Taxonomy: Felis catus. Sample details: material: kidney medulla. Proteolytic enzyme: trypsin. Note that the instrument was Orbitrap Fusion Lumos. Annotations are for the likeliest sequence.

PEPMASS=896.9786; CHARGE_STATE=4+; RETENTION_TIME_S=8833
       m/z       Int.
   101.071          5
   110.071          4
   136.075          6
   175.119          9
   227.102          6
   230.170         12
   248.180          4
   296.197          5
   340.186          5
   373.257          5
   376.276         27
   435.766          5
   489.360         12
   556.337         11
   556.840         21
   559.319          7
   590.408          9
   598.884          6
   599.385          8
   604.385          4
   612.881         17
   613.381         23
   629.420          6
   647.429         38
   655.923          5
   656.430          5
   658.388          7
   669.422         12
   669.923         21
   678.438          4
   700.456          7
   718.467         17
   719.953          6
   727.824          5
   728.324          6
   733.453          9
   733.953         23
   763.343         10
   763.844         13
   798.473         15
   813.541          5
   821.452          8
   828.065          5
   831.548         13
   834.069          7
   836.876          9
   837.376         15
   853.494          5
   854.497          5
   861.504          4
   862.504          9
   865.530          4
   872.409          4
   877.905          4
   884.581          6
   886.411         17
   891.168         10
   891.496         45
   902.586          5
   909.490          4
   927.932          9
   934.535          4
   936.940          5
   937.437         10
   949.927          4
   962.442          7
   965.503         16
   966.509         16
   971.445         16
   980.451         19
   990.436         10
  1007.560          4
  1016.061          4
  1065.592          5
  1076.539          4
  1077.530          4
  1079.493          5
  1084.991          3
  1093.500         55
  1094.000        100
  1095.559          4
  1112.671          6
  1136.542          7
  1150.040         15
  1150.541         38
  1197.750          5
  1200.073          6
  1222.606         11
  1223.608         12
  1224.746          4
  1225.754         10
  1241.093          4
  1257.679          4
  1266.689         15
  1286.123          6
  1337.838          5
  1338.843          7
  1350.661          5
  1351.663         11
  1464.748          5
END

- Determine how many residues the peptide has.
  32 amino acid residues.

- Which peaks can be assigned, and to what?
  376.28 is y1 +K[TMT6plex], 489.36 is y2 +L, 590.41 is y3 +T, 647.43 is y4 +G, 718.47 is y5 +A, 831.55 is y6 +I, 902.59 is y7 +A, 700.46 is y12++, 990.44 is b9, 727.82 is b13++, 763.34 is b14++ +A, 836.88 is b15++ +F, 886.41 is b16++ +V, 936.94 is b17++ +T, 980.45 is b18++ +S, 1093.50 is b20++ +PE, 1150.04 is b21++ +I, 629.42 is y4-H2O, 813.54 is y6-H2O, 884.58 is y7-H2O, 877.91 is b16-NH3++, 927.93 is b17-H2O++, 971.45 is b18-H2O++, 1084.99 is b20-NH3++, 1241.09 is b23-H2O++, 962.44 is a9, 340.19 is int. PEI, 110.07 is immonium H, 230.17 is intact tag, 728.32 is b13++ M+1, 763.84 is b14++ M+1, 837.38 is b15++ M+1, 937.44 is b17++ M+1, 1094.00 is b20++ M+1, 1150.54 is b21++ M+1

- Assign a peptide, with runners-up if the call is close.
  NFTGRNDANPETHAFVTSPEIVTALAIAGTLK[TMT6plex] - very strong, 99%

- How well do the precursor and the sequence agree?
  Theoretical m/z 896.9782; mass error +0.4 ppm.

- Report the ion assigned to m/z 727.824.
  What appears at m/z 727.824 is b13++, namely the first 13 residues (NFTGRNDANPETH), charge 2+.

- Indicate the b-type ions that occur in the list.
  b9, b13, b14, b15, b16, b17, b18, b20 and b21.